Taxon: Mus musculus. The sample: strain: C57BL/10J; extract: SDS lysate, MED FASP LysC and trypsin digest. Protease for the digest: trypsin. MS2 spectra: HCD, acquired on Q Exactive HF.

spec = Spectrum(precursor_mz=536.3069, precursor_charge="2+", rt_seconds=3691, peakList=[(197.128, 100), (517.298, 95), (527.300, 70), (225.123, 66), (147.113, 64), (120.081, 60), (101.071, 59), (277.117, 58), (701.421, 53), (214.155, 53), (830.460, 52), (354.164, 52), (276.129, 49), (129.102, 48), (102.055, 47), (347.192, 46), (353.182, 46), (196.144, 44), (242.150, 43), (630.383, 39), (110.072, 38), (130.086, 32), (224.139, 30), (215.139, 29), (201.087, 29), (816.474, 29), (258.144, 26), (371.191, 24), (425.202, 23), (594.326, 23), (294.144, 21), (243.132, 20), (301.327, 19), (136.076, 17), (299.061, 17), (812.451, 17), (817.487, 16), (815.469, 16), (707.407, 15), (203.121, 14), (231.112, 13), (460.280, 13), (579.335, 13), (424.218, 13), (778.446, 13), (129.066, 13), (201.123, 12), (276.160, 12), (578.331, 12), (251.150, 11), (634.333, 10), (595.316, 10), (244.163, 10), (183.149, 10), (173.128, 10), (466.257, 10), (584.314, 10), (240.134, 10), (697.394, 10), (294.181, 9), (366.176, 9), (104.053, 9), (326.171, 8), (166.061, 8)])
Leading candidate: QLEALGLAEK [99%]
Molecular formula: C47H82N12O16; Calculated mass: 1070.5972 Da; Bonds covered: 7 of 9; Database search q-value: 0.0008; Species: Mus musculus; Residues whose order the peaks leave open: Q1-L2, A8-E9
Fragment annotation: 147.113 -> y1, 347.192 -> y3, 460.280 -> y4, 517.298 -> y5, 630.383 -> y6, 701.421 -> y7, 830.460 -> y8, 242.150 -> b2, 371.191 -> b3, 129.102 -> y1-H2O, 130.086 -> y1-NH3, 258.144 -> y2-H2O, 812.451 -> y8-H2O, 224.139 -> b2-H2O, 225.123 -> b2-NH3, 353.182 -> b3-H2O, 354.164 -> b3-NH3, 424.218 -> b4-H2O, 425.202 -> b4-NH3, 594.326 -> b6-H2O, 707.407 -> b7-H2O, 778.446 -> b8-H2O, 101.071 -> a1, 214.155 -> a2, 527.300 -> precursor-H2O^2, 201.087 -> internal EA, 215.139 -> internal LE-CO, 243.132 -> internal LE, 102.055 -> immonium E